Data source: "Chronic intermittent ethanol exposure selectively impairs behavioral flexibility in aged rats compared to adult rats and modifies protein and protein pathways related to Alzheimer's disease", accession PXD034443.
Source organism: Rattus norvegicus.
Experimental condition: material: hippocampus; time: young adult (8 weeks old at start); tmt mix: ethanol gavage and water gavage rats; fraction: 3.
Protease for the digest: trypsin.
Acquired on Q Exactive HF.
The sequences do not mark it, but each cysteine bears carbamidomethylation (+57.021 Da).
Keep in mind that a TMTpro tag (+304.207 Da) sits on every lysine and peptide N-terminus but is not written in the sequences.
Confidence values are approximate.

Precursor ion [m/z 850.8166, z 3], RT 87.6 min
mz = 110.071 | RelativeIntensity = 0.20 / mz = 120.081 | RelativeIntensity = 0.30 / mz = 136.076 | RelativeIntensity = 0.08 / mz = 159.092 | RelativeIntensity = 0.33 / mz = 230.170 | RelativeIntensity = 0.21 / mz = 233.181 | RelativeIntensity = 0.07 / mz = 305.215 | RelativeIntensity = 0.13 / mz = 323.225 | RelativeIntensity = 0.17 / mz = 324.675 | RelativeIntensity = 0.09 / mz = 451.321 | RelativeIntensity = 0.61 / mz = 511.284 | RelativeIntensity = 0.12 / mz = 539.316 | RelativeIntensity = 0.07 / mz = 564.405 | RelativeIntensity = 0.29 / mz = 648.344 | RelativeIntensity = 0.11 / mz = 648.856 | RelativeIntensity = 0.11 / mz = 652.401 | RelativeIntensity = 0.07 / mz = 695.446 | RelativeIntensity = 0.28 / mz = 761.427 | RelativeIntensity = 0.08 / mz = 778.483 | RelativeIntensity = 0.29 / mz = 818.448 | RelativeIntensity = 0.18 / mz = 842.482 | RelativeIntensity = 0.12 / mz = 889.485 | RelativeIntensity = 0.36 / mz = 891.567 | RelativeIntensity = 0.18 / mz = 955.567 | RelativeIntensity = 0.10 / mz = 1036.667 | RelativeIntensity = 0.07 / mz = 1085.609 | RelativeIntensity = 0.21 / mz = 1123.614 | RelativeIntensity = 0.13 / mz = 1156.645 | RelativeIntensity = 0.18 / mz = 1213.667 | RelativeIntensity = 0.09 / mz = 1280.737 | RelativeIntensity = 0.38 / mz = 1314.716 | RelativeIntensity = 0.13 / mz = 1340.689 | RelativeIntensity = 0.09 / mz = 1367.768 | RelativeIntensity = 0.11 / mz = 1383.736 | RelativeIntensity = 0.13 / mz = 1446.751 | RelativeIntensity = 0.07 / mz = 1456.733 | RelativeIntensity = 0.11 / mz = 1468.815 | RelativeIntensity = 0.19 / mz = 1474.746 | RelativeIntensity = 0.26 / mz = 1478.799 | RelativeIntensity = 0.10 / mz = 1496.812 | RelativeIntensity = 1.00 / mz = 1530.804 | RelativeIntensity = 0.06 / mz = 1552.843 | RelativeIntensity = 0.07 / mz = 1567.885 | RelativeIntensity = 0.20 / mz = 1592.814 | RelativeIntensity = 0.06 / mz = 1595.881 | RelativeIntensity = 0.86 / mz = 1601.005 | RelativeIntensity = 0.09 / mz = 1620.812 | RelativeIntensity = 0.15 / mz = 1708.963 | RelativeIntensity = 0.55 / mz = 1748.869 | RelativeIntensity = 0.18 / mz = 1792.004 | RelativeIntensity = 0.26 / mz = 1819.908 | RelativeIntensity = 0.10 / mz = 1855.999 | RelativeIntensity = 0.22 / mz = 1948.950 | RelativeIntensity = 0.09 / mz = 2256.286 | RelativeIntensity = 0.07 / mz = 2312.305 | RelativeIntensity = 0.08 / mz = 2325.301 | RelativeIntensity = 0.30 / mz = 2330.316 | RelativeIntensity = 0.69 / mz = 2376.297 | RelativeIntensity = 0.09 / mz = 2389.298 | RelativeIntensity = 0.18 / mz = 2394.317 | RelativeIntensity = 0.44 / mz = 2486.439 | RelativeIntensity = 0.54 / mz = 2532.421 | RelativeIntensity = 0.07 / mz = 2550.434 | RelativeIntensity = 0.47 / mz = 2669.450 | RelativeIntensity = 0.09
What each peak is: y1 +K (451.321) | y2 +I (564.405) | y3 +M (695.446) | y4 +M(+15.99) (842.482) | y5 +L (955.567) | b4 (1036.667) | b6 +ED (1280.737) | b7 +S (1367.768) | b8 +E (1496.812) | b9 +V (1595.881) | b10 +L (1708.963) | b11 +M(+15.99) (1855.999) | y4-CH4SO (778.483) | y5-CH4SO (891.567) | b8-H2O (1478.799) | b11-CH4SO (1792.004) | a8 (1468.815) | a9 (1567.885) | p (2550.434) | tag ion (305.215)
What it could be:
  GKIEEDSEVLM(+15.99)MIK (high, 98%)
PTMs: oxidation on M11; Monoisotopic mass: 2549.4266 Da; Error: +0.5 ppm; From protein: Protein CutA (Cuta, Q6MGD0); Location: 109-122; Taxon: Rattus norvegicus; Neutral mass: 2549.428 Da